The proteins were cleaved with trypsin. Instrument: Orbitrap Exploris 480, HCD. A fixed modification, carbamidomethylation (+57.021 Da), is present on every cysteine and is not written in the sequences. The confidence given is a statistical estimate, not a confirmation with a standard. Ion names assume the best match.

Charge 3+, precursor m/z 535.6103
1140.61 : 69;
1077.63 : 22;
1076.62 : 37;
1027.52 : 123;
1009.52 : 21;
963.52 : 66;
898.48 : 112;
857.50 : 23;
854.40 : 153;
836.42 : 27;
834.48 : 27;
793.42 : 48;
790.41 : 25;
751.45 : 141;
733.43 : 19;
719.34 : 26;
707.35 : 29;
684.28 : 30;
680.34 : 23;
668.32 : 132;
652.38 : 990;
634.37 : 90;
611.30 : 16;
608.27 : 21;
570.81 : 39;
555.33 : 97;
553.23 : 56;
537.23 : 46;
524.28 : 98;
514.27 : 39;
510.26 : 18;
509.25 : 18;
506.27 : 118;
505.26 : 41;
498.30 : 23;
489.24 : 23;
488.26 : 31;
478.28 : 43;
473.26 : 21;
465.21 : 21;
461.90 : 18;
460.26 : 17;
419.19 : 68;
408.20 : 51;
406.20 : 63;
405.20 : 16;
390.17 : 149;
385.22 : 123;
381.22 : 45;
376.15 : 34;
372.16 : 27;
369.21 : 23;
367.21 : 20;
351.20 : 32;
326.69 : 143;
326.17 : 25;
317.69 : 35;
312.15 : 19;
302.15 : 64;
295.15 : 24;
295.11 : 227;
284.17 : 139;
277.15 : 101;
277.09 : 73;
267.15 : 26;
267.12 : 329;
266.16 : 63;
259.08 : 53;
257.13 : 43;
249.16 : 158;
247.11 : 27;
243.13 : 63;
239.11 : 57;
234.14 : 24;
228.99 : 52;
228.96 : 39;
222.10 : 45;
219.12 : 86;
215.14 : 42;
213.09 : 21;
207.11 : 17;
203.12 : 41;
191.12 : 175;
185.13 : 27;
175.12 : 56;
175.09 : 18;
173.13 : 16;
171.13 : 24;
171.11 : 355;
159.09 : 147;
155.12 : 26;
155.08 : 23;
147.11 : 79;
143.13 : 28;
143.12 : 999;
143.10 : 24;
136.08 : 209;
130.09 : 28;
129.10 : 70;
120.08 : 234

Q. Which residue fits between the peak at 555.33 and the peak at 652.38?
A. The distance between the peaks is 97.05, which fits the residue mass of proline (P), 97.05.

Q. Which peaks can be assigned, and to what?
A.
147.11 → y1
284.17 → y2
385.22 → y3
498.30 → y4
555.33 → y5
652.38 → y6
326.69 → y6++
751.45 → y7
898.48 → y8
1027.52 → y9
514.27 → y9++
1140.61 → y10
570.81 → y10++
171.11 → b2
302.15 → b3
465.21 → b4
707.35 → b6
129.10 → y1-H2O
130.09 → y1-NH3
266.16 → y2-H2O
367.21 → y3-H2O
634.37 → y6-H2O
317.69 → y6-H2O++
733.43 → y7-H2O
834.48 → y8-CH4SO
1009.52 → y9-H2O
505.26 → y9-H2O++
1076.62 → y10-CH4SO
143.12 → a2
155.08 → internal PG
215.14 → internal IT
219.12 → internal M(+15.99)V-CO
239.11 → internal TH
243.13 → internal LE
247.11 → internal M(+15.99)V
249.16 → internal YL-CO
259.08 → internal EM(+15.99)-H2O
267.12 → internal MY-CO
277.09 → internal EM(+15.99)
277.15 → internal YL
295.11 → internal MY
369.21 → internal PGIT
372.16 → internal LEM(+15.99)-H2O
390.17 → internal LEM(+15.99)
406.20 → internal YLE
408.20 → internal MYL
506.27 → internal PGITH
537.23 → internal MYLE
553.23 → internal YLEM(+15.99)
136.08 → Imm-Y

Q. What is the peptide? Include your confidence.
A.
1. AVMYLEM(+15.99)VPGITHK, probability 99%

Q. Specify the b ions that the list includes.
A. b2, b3, b4 and b6.